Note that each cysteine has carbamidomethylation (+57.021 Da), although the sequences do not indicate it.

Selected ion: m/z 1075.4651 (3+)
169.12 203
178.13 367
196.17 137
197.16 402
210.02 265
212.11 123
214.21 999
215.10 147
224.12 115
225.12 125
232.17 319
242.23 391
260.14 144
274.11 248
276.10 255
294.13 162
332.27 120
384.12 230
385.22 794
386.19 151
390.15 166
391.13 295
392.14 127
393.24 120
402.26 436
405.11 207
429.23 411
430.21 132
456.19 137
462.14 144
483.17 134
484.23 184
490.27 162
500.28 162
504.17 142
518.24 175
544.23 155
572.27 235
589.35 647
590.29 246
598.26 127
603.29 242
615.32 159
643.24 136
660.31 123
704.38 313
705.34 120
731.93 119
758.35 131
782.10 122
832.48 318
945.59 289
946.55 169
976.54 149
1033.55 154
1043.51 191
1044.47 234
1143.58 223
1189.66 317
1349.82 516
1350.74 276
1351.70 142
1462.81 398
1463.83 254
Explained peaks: y(3) +NAK at 332.27, y(4) +P at 429.23, y(5) +C at 589.35, y(6) +D at 704.38, y(7) +K at 832.48, y(8) +L at 945.59, y(10) +DE at 1189.66, y(11) +C at 1349.82, y(12) +I at 1462.81, y(12)++ at 731.93, y(15)+++ +DDV at 598.26, y(16)++ +C at 976.54, b(2) +QI at 242.23, b(3) +C at 402.26, b(2)-H2O at 224.12, b(2)-NH3 at 225.12, b(3)-NH3 at 385.22, b(4)-NH3 at 484.23, b(6)-H2O at 758.35, b(9)-H2O at 1043.51, b(9)-NH3 at 1044.47, b(10)-NH3 at 1143.58, a(2) at 214.21, b(3)-NH3 isotope at 386.19, y(4) isotope at 430.21, y(5) isotope at 590.29, y(6) isotope at 705.34, y(8) isotope at 946.55, y(11) isotope at 1350.74, y(12) isotope at 1463.83
Putative IDs:
* QICVCDNGNVLCDDVICDELKDCPNAK: 90%
Modified residues: only the fixed ones
Molecular formula: C128H210N38O49S5
Mass error: +0.7 ppm
Explained intensity: 58%
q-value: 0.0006
Peptide ends: one end was not made by the enzyme
Order taken from the database: Q1-I2, V4-L11, D13-V15, D18-E19, N25-K27

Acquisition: Digestion protease: trypsin. Fragmentation: HCD. Fragments were measured at unit resolution, so match them within 0.5 m/z.